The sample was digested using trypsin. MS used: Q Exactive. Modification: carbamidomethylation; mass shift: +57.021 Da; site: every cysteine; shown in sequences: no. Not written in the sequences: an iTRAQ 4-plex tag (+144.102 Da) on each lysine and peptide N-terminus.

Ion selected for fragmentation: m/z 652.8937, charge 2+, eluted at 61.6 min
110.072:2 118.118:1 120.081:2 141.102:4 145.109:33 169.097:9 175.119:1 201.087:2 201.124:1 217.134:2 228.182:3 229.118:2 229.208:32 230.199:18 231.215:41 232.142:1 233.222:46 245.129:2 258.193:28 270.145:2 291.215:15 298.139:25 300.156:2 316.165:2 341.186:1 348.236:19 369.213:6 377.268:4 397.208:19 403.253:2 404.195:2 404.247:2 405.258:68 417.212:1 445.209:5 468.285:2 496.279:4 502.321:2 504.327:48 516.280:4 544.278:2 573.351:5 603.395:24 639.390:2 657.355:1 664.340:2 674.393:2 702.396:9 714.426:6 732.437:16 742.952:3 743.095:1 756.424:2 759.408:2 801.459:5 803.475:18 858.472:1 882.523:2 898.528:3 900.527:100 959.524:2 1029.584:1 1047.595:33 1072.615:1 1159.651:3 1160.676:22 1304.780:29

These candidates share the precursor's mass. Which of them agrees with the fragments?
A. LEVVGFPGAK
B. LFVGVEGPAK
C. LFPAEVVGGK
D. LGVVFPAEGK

It's C: LFPAEVVGGK. Matched b and y ions: 3 for A, 7 for B, 13 for C and 4 for D.

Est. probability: 99%
Interpreted peaks:
120.081: Imm-F
141.102: int(PA-CO)
145.109: cleaved tag
169.097: int(PA)
201.087: int(AE)
201.124: int(EV-CO)
217.134: int(FP-CO)
229.118: int(EV)
230.199: a1
245.129: int(FP)
258.193: b1
291.215: y1
298.139: int(PAE)
300.156: int(AEV)
316.165: int(FPA)
348.236: y2
377.268: a2
397.208: int(PAEV)
405.258: b2
445.209: int(FPAE)
496.279: int(PAEVV)
504.327: y4
573.351: b4
603.395: y5
702.396: b5
714.426: y6-H2O
732.437: y6
801.459: b6
803.475: y7
882.523: b7-H2O
900.527: b7
1029.584: y9-H2O
1047.595: y9
1304.780: precursor